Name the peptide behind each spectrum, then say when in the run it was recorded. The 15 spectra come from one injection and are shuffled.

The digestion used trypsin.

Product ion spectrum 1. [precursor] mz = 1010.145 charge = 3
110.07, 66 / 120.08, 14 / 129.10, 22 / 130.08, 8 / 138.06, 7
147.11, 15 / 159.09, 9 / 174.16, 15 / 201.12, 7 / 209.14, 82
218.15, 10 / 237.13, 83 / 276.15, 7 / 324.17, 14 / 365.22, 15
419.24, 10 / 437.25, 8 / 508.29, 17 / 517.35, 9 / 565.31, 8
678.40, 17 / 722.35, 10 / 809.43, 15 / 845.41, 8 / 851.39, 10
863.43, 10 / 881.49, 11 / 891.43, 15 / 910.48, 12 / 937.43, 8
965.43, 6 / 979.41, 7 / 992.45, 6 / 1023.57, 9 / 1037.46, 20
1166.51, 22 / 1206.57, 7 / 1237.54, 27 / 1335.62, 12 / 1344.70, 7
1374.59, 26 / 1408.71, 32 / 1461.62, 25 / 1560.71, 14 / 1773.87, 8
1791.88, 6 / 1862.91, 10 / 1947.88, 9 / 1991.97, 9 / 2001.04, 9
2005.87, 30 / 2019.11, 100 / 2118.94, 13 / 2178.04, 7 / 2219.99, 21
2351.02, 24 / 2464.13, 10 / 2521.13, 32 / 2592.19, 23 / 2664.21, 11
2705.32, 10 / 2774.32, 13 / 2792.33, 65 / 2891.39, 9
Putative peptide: HVSLAGLMTIGSWDVSHAEGEENQDFAK
Reliability: very high
Ions assigned: 237.13 [b2] | 209.14 [a2] | 110.07 [Imm-H] | 2792.33 [y26] | 2521.13 [y23] | 2005.87 [y18] | 1237.54 [y11] | 1374.59 [y12] | 1461.62 [y13] | 2351.02 [y21] | 2592.19 [y24] | 1166.51 [y10] | 2219.99 [y20] | 1037.46 [y9] | 678.40 [b7] | 508.29 [b5] | 147.11 [y1] | 365.22 [y3] | 809.43 [b8] | 120.08 [Imm-F] | 324.17 [b3] | 1560.71 [y14] | 2118.94 [y19] | 2774.32 [y26-H2O] | 910.48 [b9] | 2664.21 [b25] | 218.15 [y2] | 1862.91 [b18] | 2464.13 [y22] | 851.39 [y7] | 722.35 [y6] | 419.24 [b4-H2O] | 2891.39 [y27] | 1023.57 [b10] | 1991.97 [b19] | 159.09 [Imm-W] | 1773.87 [b17-H2O] | 437.25 [b4] | 565.31 [b6] | 2178.04 [b21] | 201.12 [y2-NH3] | 1791.88 [b17]
Eluted at 56.8 min

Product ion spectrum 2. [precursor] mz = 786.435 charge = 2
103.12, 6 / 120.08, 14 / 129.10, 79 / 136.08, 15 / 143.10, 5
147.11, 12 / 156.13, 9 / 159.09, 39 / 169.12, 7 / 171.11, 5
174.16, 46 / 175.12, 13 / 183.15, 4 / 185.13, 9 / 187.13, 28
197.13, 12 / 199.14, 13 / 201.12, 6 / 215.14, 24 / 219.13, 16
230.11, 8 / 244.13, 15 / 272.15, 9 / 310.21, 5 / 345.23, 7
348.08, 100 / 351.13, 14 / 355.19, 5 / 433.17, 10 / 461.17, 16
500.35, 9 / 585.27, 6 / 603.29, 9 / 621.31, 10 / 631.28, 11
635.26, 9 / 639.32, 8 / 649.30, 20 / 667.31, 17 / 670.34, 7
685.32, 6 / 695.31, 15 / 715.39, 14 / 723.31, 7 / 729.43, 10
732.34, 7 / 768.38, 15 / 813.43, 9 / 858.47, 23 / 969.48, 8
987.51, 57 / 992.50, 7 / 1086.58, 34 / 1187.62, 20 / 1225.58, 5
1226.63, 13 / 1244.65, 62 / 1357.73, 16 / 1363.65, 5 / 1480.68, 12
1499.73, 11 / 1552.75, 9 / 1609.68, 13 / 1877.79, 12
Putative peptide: ITIGTVEENDVLIR
Reliability: very high
Ions assigned: 1244.65 [y11] | 987.51 [y8] | 1086.58 [y9] | 215.14 [b2] | 858.47 [y7] | 1187.62 [y10] | 1357.73 [y12] | 1226.63 [y11-H2O] | 197.13 [b2-H2O] | 729.43 [y6] | 500.35 [y4] | 310.21 [b3-H2O]
Eluted at 45.5 min

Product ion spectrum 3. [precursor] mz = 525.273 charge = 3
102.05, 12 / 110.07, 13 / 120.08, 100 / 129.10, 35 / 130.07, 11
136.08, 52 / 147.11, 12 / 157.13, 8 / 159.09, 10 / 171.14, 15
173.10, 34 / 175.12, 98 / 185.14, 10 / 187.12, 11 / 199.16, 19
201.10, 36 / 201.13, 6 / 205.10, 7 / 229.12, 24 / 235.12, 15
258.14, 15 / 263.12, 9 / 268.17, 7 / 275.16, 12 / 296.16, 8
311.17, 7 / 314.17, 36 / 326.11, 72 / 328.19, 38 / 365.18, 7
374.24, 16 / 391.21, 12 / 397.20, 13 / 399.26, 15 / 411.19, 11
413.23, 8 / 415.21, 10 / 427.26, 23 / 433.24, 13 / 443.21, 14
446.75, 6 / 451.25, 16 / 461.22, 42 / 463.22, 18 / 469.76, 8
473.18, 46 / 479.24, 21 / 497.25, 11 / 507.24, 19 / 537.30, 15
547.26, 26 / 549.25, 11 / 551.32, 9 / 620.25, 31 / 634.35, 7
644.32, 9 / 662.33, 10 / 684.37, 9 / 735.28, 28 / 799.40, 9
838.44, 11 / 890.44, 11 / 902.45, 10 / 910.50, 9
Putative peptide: YFHTLLDFYVQK
Reliability: very high
Ions assigned: 120.08 [Imm-F] | 136.08 [Imm-Y] | 129.10 [y1-H2O] | 374.24 [y3] | 537.30 [y4] | 110.07 [Imm-H] | 147.11 [y1] | 890.44 [b7] | 549.25 [b4] | 662.33 [b5] | 799.40 [y6] | 644.32 [b5-H2O] | 684.37 [y5]
Eluted at 53.3 min

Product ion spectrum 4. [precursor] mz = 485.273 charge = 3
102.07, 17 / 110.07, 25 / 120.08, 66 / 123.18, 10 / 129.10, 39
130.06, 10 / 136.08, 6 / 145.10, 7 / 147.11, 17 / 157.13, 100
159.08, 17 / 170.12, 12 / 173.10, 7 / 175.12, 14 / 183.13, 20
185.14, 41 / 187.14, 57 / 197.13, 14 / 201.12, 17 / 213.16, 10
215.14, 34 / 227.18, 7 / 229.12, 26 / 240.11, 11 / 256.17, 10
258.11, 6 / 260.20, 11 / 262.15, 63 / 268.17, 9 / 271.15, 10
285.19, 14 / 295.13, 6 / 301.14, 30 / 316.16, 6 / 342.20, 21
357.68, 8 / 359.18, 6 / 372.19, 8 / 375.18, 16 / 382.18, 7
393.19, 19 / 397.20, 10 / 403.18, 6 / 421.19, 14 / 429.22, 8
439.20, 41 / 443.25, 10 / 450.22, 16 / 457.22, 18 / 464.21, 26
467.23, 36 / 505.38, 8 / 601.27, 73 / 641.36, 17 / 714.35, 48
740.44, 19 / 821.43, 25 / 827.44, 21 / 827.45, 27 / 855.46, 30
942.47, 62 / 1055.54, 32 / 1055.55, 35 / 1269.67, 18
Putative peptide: ALTLLDLIHSDSR
Reliability: very high
Ions assigned: 157.13 [a2] | 601.27 [y5] | 262.15 [y2] | 942.47 [y8] | 714.35 [y6] | 1055.55 [y9] | 301.14 [y5++] | 464.21 [y4] | 110.07 [Imm-H] | 342.20 [internal-LLD] | 827.44 [y7] | 1269.67 [y11] | 175.12 [y1] | 443.25 [internal-TLLD] | 268.17 [b3-H2O] | 357.68 [y6++]
Eluted at 57.8 min

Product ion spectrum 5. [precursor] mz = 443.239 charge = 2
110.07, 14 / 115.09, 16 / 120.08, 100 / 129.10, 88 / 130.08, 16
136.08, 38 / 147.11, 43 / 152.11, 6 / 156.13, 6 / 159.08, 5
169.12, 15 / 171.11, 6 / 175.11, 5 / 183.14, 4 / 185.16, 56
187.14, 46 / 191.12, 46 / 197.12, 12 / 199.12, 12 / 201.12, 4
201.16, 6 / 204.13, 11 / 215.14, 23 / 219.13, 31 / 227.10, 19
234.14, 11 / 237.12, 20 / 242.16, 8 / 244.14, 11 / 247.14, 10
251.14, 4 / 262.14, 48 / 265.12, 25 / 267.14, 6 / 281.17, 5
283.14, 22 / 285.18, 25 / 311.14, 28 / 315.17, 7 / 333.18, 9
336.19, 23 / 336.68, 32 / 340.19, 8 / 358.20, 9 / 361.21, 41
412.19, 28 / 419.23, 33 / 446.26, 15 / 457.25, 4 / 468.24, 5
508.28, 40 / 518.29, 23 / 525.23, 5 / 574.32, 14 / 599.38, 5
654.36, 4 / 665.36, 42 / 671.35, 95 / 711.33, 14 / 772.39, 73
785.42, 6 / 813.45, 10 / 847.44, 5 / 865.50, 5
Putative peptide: ITYFVDK
Reliability: very high
Ions assigned: 120.08 [Imm-F] | 671.35 [y5] | 772.39 [y6] | 262.14 [y2] | 187.14 [a2] | 361.21 [y3] | 508.28 [y4] | 136.08 [Imm-Y] | 412.19 [internal-TYF] | 215.14 [b2] | 525.23 [internal-YFVD]
Eluted at 18.2 min

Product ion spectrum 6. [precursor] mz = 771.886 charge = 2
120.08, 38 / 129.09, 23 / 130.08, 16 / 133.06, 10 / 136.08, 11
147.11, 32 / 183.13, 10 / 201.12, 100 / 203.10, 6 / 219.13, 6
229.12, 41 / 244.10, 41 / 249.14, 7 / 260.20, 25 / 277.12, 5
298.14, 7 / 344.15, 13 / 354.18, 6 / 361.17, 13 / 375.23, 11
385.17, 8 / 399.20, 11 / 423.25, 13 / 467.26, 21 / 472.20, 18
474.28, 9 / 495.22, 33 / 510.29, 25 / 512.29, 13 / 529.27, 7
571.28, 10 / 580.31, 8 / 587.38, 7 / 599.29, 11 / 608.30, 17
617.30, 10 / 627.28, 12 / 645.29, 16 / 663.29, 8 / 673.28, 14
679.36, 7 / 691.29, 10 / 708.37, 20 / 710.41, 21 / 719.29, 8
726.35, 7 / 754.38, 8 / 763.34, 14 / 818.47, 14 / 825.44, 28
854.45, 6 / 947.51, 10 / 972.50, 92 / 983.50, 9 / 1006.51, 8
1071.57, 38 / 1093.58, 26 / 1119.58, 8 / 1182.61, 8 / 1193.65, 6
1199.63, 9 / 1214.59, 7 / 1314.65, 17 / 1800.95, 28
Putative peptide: DIDQVFDSISYLK
Reliability: very high
Ions assigned: 201.12 [a2] | 972.50 [y8] | 229.12 [b2] | 120.08 [Imm-F] | 1071.57 [y9] | 825.44 [y7] | 260.20 [y2] | 510.29 [y4] | 710.41 [y6] | 472.20 [b4] | 1314.65 [y11] | 344.15 [b3] | 423.25 [y3] | 136.08 [Imm-Y] | 571.28 [b5] | 1199.63 [y10] | 1182.61 [y10-NH3]
Probably co-isolated: GAGNVIPPNADLVFETELVDIK, 3+, precursor 771.08. Ions: 375.23 [y3] | 399.20 [b5] | 587.38 [y5] | 1093.58 [y9] | 1119.58 [b12]
Eluted at 72.3 min

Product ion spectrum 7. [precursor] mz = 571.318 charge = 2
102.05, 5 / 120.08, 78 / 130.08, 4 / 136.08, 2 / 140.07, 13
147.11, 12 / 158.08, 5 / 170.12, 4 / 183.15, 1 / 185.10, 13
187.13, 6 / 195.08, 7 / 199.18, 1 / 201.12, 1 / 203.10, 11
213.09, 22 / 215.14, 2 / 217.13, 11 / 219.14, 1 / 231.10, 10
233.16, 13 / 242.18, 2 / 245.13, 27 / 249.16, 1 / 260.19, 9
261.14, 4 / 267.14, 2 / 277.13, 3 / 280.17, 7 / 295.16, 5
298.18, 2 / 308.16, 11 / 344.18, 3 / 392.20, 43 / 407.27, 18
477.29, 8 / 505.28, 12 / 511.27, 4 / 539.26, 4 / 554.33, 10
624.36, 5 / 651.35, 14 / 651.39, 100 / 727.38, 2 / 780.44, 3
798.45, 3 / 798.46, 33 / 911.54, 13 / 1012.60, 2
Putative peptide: ETLFPFFLK
Reliability: very high
Ions assigned: 651.39 [y5] | 120.08 [Imm-F] | 392.20 [internal-FPF] | 798.46 [y6] | 245.13 [internal-FP] | 213.09 [b2-H2O] | 407.27 [y3] | 911.54 [y7] | 147.11 [y1] | 505.28 [internal-LFPF] | 217.13 [internal-FP-CO] | 203.10 [a2] | 231.10 [b2] | 554.33 [y4] | 260.19 [y2] | 102.05 [a1] | 539.26 [internal-FPFF] | 344.18 [b3] | 1012.60 [y8]
Eluted at 74.5 min

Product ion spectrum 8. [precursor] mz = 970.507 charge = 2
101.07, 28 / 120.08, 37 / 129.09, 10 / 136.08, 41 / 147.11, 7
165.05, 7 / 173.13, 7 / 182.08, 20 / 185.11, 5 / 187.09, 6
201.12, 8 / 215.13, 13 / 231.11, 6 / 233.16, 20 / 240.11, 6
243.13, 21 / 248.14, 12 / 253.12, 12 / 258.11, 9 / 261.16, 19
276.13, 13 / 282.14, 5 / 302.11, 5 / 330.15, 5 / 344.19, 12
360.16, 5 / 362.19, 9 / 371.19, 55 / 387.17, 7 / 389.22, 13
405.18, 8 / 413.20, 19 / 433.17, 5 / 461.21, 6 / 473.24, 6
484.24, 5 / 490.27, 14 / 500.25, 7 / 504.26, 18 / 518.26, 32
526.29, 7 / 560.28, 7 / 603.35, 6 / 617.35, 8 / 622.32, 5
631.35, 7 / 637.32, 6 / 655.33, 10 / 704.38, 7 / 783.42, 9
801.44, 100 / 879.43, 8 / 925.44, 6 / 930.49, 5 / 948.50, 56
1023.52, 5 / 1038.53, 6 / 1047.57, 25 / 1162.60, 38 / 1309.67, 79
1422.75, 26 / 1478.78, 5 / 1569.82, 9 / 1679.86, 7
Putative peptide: LEQFIFDVFPSIDLEK
Reliability: very high
Ions assigned: 801.44 [y7] | 1309.67 [y11] | 948.50 [y8] | 371.19 [b3] | 1162.60 [y10] | 120.08 [Imm-F] | 518.26 [b4] | 101.07 [Imm-Q] | 1422.75 [y12] | 1047.57 [y9] | 243.13 [b2] | 233.16 [internal-FI-CO] | 261.16 [internal-FI] | 413.20 [internal-PSID] | 504.26 [y4] | 490.27 [a4] | 389.22 [internal-QFI] | 344.19 [internal-VFP] | 655.33 [internal-PSIDLE] | 1569.82 [y13] | 405.18 [internal-EQF] | 617.35 [y5] | 631.35 [b5] | 526.29 [internal-PSIDL] | 704.38 [y6] | 387.17 [internal-EQF-H2O] | 500.25 [b4-H2O] | 1679.86 [y14-H2O] | 147.11 [y1] | 603.35 [a5] | 930.49 [y8-H2O]
Eluted at 85.2 min

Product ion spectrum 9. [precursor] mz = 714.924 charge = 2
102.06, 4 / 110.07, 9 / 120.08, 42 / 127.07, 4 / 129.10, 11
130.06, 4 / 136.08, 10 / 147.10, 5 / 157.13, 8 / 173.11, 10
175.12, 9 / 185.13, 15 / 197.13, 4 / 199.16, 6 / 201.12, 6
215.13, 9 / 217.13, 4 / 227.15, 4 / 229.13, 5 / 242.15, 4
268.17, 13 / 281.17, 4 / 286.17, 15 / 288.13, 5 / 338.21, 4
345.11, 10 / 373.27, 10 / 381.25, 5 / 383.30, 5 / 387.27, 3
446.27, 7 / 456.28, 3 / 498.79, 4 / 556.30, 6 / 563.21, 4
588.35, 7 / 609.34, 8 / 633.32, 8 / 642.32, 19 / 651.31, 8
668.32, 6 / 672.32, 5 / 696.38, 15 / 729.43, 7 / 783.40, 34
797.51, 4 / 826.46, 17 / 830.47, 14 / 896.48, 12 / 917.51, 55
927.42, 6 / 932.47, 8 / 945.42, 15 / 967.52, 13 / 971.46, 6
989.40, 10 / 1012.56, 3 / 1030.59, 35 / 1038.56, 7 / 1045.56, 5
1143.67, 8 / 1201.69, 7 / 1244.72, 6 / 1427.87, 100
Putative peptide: LATLLSTLNDVLR
Reliability: very high
Ions assigned: 917.51 [y8] | 1030.59 [y9] | 286.17 [b3] | 830.47 [y7] | 268.17 [b3-H2O] | 175.12 [y1] | 1143.67 [y10] | 157.13 [a2] | 1244.72 [y11] | 381.25 [b4-H2O] | 387.27 [y3]
Eluted at 78.1 min

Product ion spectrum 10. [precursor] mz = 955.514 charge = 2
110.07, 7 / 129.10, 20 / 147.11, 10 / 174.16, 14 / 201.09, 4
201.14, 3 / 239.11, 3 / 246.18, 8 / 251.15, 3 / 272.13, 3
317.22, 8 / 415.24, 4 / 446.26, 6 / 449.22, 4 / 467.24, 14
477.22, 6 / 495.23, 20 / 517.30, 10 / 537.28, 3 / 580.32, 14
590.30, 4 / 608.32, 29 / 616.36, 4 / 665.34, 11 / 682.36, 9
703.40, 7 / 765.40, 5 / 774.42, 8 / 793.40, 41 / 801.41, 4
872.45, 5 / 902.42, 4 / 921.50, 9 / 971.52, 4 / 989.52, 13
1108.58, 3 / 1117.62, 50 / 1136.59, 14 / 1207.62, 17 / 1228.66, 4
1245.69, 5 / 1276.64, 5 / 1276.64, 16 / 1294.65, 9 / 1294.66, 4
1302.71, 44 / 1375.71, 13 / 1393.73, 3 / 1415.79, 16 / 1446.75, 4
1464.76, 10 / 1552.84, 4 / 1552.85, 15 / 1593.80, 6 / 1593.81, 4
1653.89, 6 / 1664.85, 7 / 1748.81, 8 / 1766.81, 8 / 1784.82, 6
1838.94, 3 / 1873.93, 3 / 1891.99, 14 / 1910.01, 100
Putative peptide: AGQTHLGQPVFASVAEAVK
Reliability: very high
Ions assigned: 1910.01 [parent] | 1117.62 [y11] | 1302.71 [y13] | 793.40 [b8] | 608.32 [b6] | 495.23 [b5] | 1207.62 [b12] | 1415.79 [y14] | 1276.64 [b13-H2O] | 1552.85 [y15] | 467.24 [a5] | 1136.59 [b11] | 580.32 [a6] | 1375.71 [b14-H2O] | 989.52 [b10] | 665.34 [b7] | 147.11 [y1] | 1464.76 [b15] | 517.30 [y5] | 1294.65 [b13] | 921.50 [y9] | 317.22 [y3] | 246.18 [y2] | 703.40 [y7] | 110.07 [Imm-H] | 1664.85 [b17] | 477.22 [b5-H2O] | 1653.89 [y16] | 446.26 [y4] | 1593.80 [b16] | 765.40 [a8] | 1245.69 [y12] | 590.30 [b6-H2O] | 1228.66 [y12-NH3] | 971.52 [b10-H2O] | 616.36 [y6] | 415.24 [internal-PVFA] | 1446.75 [b15-H2O] | 1393.73 [b14] | 251.15 [internal-HL] | 239.11 [b3-H2O]
Eluted at 39.3 min

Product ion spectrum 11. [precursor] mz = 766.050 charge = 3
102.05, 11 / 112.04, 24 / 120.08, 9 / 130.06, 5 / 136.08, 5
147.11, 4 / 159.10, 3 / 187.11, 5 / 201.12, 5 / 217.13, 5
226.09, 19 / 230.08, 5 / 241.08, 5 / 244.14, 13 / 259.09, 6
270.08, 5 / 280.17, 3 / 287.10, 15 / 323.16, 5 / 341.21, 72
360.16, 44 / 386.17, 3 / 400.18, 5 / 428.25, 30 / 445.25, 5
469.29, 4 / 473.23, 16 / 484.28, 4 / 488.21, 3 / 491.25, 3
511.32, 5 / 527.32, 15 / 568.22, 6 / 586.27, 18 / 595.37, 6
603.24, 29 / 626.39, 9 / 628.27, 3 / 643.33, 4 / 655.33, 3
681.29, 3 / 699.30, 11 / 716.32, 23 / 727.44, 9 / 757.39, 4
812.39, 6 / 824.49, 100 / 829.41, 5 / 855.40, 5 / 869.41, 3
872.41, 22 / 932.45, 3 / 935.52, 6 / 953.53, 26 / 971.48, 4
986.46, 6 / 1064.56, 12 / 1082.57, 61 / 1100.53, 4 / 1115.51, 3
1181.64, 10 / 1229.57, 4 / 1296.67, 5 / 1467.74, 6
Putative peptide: [Acetyl]-SNPFDLLGNDVEEPTVVSPPK
Reliability: very high
Ions assigned: 824.49 [y8] | 1082.57 [y10] | 360.16 [internal-PFD] | 428.25 [y4] | 603.24 [b5] | 953.53 [y9] | 716.32 [b6] | 527.32 [y5] | 287.10 [internal-GND] | 1064.56 [y10-H2O] | 102.05 [a1] | 699.30 [b6-NH3] | 1181.64 [y11] | 727.44 [y7] | 120.08 [Imm-F] | 626.39 [y6] | 259.09 [internal-EE] | 812.39 [b7-NH3] | 935.52 [y9-H2O] | 1467.74 [y14] | 400.18 [internal-LGND] | 1296.67 [y12] | 829.41 [b7] | 241.08 [internal-EE-H2O] | 201.12 [internal-TV] | 147.11 [y1] | 484.28 [internal-PTVVS] | 386.17 [internal-GNDV] | 1115.51 [b10] | 488.21 [b4]
Eluted at 80.8 min

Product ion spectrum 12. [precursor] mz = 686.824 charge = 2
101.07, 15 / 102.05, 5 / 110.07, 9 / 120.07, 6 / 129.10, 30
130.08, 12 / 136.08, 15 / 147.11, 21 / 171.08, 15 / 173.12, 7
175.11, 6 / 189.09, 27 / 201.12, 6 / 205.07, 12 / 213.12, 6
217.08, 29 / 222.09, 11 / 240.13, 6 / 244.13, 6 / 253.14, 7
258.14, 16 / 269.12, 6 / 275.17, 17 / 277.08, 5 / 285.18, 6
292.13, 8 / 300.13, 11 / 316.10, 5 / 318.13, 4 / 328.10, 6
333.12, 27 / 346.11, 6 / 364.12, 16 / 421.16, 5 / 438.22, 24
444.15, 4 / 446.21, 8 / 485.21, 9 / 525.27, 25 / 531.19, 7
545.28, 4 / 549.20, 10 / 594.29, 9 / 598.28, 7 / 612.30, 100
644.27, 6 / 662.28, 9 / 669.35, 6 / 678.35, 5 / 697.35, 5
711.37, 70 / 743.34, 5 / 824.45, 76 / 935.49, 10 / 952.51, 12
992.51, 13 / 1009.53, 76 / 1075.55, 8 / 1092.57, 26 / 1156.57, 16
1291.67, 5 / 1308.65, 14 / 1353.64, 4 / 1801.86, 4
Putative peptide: SEM[Oxidation]GQLVSSYQK
Reliability: very high
Ions assigned: 612.30 [y5] | 824.45 [y7] | 1009.53 [y9] | 711.37 [y6] | 217.08 [b2] | 333.12 [internal-M[Oxidation]GQ] | 189.09 [a2] | 1092.57 [y10-CH4SO] | 525.27 [y4] | 275.17 [y2] | 364.12 [b3] | 1156.57 [y10] | 101.07 [Imm-Q] | 136.08 [Imm-Y] | 992.51 [y9-NH3] | 952.51 [y8] | 205.07 [internal-M[Oxidation]G] | 935.49 [y8-NH3] | 549.20 [b5] | 594.29 [y5-H2O] | 662.28 [b6] | 292.13 [internal-YQ] | 446.21 [internal-M[Oxidation]GQL] | 598.28 [b6-CH4SO] | 531.19 [b5-H2O] | 346.11 [b3-H2O] | 644.27 [b6-H2O] | 697.35 [b7-CH4SO] | 277.08 [internal-EM[Oxidation]] | 743.34 [b7-H2O]
Eluted at 7.9 min

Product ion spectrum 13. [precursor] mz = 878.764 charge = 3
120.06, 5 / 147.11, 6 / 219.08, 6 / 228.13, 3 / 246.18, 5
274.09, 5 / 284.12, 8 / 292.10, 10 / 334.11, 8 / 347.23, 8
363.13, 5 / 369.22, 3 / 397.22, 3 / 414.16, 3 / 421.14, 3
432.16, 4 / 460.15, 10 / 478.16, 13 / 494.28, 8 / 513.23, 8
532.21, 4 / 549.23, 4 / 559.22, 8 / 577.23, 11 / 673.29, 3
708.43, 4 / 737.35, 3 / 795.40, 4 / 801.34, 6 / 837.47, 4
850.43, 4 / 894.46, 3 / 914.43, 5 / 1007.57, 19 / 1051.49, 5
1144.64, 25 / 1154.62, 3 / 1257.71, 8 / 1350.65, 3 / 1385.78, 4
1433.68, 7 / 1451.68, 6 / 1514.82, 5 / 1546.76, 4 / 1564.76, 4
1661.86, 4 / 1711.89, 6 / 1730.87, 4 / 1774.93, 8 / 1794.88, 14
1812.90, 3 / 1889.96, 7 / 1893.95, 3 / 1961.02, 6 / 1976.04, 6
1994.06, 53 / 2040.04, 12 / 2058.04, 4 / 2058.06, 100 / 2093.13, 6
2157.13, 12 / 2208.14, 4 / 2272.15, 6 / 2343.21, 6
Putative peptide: GSM[Oxidation]ADVPADLM[Oxidation]EQIHGLETLFTVK
Reliability: very high
Ions assigned: 2058.06 [y18] | 1994.06 [y18-CH4SO] | 1144.64 [y10] | 1007.57 [y9] | 478.16 [b5] | 2157.13 [y19] | 2040.04 [y18-H2O] | 577.23 [b6] | 292.10 [b3] | 460.15 [b5-H2O] | 513.23 [b6-CH4SO] | 1774.93 [y15] | 347.23 [y3] | 284.12 [internal-PAD] | 559.22 [b6-H2O] | 334.11 [internal-M[Oxidation]AD] | 1257.71 [y11] | 1889.96 [y16] | 2272.15 [y20] | 219.08 [internal-M[Oxidation]A] | 2343.21 [y21] | 1961.02 [y17] | 147.11 [y1] | 2093.13 [y19-CH4SO] | 274.09 [b3-H2O] | 363.13 [b4] | 1514.82 [y13] | 246.18 [y2] | 1385.78 [y12] | 708.43 [y6] | 1661.86 [y14] | 549.23 [a6] | 837.47 [y7] | 673.29 [internal-PADLM[Oxidation]E] | 414.16 [b5-CH4SO] | 421.14 [internal-SM[Oxidation]AD]
Eluted at 82.2 min

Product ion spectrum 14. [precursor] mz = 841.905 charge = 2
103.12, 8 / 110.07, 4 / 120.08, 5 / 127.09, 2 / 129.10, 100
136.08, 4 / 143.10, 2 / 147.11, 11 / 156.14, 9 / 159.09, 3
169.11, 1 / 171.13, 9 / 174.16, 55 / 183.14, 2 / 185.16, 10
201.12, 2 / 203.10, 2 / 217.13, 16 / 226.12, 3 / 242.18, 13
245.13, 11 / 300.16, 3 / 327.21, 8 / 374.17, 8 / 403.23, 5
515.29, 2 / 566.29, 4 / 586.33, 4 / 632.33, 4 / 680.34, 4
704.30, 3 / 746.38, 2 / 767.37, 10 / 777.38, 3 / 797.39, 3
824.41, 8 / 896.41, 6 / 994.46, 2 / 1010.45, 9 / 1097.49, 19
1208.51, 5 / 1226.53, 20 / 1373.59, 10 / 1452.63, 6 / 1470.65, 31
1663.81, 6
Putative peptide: LVPFESNESNYGQAK
Reliability: very high
Ions assigned: 129.10 [y1-H2O] | 1470.65 [y13] | 1226.53 [y11] | 1097.49 [y10] | 147.11 [y1] | 767.37 [y7] | 1373.59 [y12] | 1010.45 [y9] | 374.17 [internal-PFE] | 896.41 [y8] | 1452.63 [y13-H2O] | 120.08 [Imm-F] | 1208.51 [y11-H2O] | 403.23 [y4] | 566.29 [y5] | 136.08 [Imm-Y] | 680.34 [y6] | 201.12 [y2-NH3]
Eluted at 22.2 min

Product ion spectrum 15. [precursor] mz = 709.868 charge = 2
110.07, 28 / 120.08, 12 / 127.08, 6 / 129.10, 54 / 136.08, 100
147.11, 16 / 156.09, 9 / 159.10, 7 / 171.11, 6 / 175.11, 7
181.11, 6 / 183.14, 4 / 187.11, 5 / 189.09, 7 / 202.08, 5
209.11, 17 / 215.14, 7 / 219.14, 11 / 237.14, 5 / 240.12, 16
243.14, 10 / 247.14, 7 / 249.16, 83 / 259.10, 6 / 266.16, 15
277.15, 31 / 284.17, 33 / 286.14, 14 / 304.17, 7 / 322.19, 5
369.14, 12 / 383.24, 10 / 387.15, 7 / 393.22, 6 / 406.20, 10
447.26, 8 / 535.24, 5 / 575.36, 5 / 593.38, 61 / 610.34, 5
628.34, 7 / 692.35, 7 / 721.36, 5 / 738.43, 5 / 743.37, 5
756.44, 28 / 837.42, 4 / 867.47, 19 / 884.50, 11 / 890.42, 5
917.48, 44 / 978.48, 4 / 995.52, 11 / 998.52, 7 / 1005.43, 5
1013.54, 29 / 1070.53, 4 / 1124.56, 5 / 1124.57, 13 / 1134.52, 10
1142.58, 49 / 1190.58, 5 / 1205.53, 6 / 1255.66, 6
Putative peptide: YLEEQYPLVHK
Reliability: very high
Ions assigned: 136.08 [Imm-Y] | 249.16 [a2] | 593.38 [y5] | 1142.58 [y9] | 284.17 [y2] | 277.15 [b2] | 1013.54 [y8] | 110.07 [Imm-H] | 756.44 [y6] | 867.47 [y7-NH3] | 266.16 [y2-H2O] | 1124.57 [y9-H2O] | 884.50 [y7] | 383.24 [y3] | 406.20 [b3] | 243.14 [internal-LE] | 628.34 [y10++] | 215.14 [internal-LE-CO] | 1255.66 [y10] | 535.24 [b4] | 237.14 [internal-VH]
Eluted at 17.8 min